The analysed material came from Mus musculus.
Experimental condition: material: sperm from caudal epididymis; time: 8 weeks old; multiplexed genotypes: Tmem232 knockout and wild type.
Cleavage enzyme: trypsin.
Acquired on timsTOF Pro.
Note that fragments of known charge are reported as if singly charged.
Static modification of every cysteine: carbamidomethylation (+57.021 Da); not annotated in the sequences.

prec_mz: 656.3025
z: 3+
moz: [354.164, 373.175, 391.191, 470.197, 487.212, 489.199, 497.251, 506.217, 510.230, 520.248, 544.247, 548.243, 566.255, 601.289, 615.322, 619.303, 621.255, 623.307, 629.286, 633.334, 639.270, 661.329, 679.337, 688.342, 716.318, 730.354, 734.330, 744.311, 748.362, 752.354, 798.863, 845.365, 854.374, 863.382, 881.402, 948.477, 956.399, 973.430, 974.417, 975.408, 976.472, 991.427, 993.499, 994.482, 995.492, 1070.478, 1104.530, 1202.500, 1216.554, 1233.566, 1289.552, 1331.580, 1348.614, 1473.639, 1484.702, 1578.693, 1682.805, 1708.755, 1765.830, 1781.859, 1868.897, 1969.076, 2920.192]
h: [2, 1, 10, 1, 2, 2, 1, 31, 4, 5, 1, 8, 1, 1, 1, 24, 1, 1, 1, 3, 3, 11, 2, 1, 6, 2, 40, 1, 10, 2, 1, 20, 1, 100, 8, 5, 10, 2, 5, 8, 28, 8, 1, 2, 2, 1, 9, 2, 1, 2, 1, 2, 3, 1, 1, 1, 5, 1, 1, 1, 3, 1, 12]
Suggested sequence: ELEGHISDLQE[Dehydrated]DLDSER
Est. probability: 75%
Runners-up: ELEGHISDLQED[Dehydrated]LDSER, 10%; something else, 15%
The peaks do not settle the modification site.
Protein match: Myosin-11 (Myh11, O08638)
Residues: 1115-1131
Annotated peaks for the first candidate: y3 at 391.19 | y4 at 506.22 | y5 at 619.30 | y6 at 734.33 | y7 at 845.37 | y8 at 973.43 | y8++ at 487.21 | b5 at 566.26 | b6 at 679.34 | b8 at 881.40 | b9 at 994.48 | b11 at 1233.57 | b12 at 1348.61 | y4-NH3 at 489.20 | y5-H2O at 601.29 | y6-H2O at 716.32 | y8-NH3 at 956.40 | y14-NH3 at 1578.69 | y15-NH3++ at 854.37 | b3-H2O at 354.16 | b5-H2O at 548.24 | b6-H2O at 661.33 | b7-H2O at 748.36 | b8-H2O at 863.38 | b9-H2O at 976.47 | b10-H2O at 1104.53 | b11-NH3 at 1216.55 | b12-NH3 at 1331.58